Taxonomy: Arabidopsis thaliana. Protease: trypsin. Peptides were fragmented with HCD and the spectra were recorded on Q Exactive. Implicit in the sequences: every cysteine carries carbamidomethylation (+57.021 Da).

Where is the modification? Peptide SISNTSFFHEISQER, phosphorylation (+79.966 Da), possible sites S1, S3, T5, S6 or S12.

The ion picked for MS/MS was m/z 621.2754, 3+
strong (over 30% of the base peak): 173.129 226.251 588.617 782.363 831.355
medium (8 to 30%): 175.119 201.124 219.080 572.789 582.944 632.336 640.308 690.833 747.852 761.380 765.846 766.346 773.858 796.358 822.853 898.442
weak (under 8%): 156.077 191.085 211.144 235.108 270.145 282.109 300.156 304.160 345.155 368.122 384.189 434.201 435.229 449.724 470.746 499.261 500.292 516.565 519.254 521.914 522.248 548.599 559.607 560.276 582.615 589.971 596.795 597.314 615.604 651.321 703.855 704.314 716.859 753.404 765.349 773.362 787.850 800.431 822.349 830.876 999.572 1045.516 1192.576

What is seen for b2 at 201.124 and y13(2+) at 831.355 fits S3 and does not fit S1. The signal assigned to b3 at 368.122, y11(2+) at 690.833 and y12(2+) at 747.852 is compatible with S3 and not with T5. y10(2+) at 640.308, y11(2+) at 690.833 and y12(2+) at 747.852 can be explained by S3 but not by S6. Result: site S3, SIS(ph)NTSFFHEISQER.

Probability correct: 0.99
Fragment assignments: 173.129: a2 | 782.363: y13-H3PO4(2+) | 588.617: parent-H3PO4(3+) | 831.355: y13(2+) | 201.124: b2 | 761.380: y6 | 632.336: y5 | 640.308: y10(2+) | 690.833: y11(2+) | 747.852: y12(2+) | 175.119: y1 | 898.442: y7 | 449.724: y7(2+) | 519.254: y4 | 1045.516: y8 | 235.108: internal SF | 822.349: y13-H2O(2+) | 596.795: y9(2+) | 270.145: b3-H3PO4 | 368.122: b3 | 304.160: y2 | 1192.576: y9 | 615.604: parent-NH3(3+) | 384.189: b4-H3PO4